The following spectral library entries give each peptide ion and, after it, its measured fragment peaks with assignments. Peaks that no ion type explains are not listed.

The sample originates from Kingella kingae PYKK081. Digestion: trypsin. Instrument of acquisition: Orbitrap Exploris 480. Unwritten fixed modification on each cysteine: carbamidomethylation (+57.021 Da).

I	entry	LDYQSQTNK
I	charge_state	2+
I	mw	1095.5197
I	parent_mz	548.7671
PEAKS
129.102 (26) <y1-H2O>; 130.086 (10) <y1-NH3>; 136.076 (100) <Imm-Y>; 147.113 (23) <y1>
201.124 (25) <a2>; 229.119 (34) <b2>; 261.159 (14) <y2>; 292.128 (15) <internal YQ>
362.205 (23) <y3>; 577.296 (78) <y5>; 688.330 (26) <y6-NH3>; 705.356 (29) <y6>
868.419 (47) <y7>; 983.439 (52) <y8>
//
Est. probability: 99%

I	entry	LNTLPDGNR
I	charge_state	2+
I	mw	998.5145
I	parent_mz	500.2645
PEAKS
175.119 (5) <y1>; 187.144 (8) <internal TL-CO>; 197.128 (3) <internal TL-H2O>; 198.087 (3) <internal NT-H2O>
200.139 (3) <a2>; 211.108 (7) <b2-NH3>; 213.087 (1) <internal PD>; 215.139 (2) <internal TL>
216.098 (4) <internal NT>; 228.135 (23) <b2>; 272.133 (1) <y2-NH3>; 301.187 (1) <a3>
311.171 (22) <b3-H2O>; 329.183 (19) <b3>; 346.183 (31) <y3>; 384.153 (1) <internal PDGN>
424.256 (2) <b4-H2O>; 444.186 (1) <y4-NH3>; 461.210 (3) <y4>; 540.254 (1) <y5-H2O>
541.239 (7) <y5-NH3>; 558.263 (100) <y5>; 671.347 (12) <y6>; 772.396 (29) <y7>
868.423 (1) <y8-H2O>; 869.418 (3) <y8-NH3>; 886.438 (9) <y8>
//
Est. probability: 99%

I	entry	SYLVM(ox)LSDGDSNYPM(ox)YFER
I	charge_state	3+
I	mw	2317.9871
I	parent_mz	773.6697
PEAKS
120.081 (6) <Imm-F>; 136.076 (52) <Imm-Y>; 175.119 (9) <y1>; 202.083 (3) <internal SN>
223.109 (19) <a2>; 233.132 (6) <internal M(ox)L-CO>; 245.096 (4) <internal PM(ox)>; 247.112 (5) <internal VM(ox)>
251.103 (25) <b2>; 261.128 (5) <internal M(ox)L>; 304.162 (5) <y2>; 360.197 (4) <internal LVM(ox)>
364.188 (16) <b3>; 375.118 (3) <internal SDGD>; 421.181 (3) <y6-NH3^2+>; 451.231 (7) <y3>
463.255 (6) <b4>; 511.226 (4) <y7^2+>; 610.297 (4) <b5>; 614.297 (17) <y4>
761.331 (8) <y5>; 794.385 (65) <y6-CH4SO>; 858.381 (100) <y6>; 957.452 (8) <y7-CH4SO>
1021.451 (4) <y7>
//
Est. probability: 99%

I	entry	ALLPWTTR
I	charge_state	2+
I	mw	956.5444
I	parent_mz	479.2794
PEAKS
157.134 (21) <a2>; 175.119 (3) <y1>; 185.129 (24) <b2>; 256.146 (3) <internal PW-CO>
273.636 (1) <y4-NH3^2+>; 284.140 (4) <internal PW>; 298.211 (1) <b3>; 377.215 (6) <y3>
385.191 (1) <internal PWT>; 563.295 (14) <y4>; 660.347 (100) <y5>; 773.433 (10) <y6>
//
Est. probability: 99%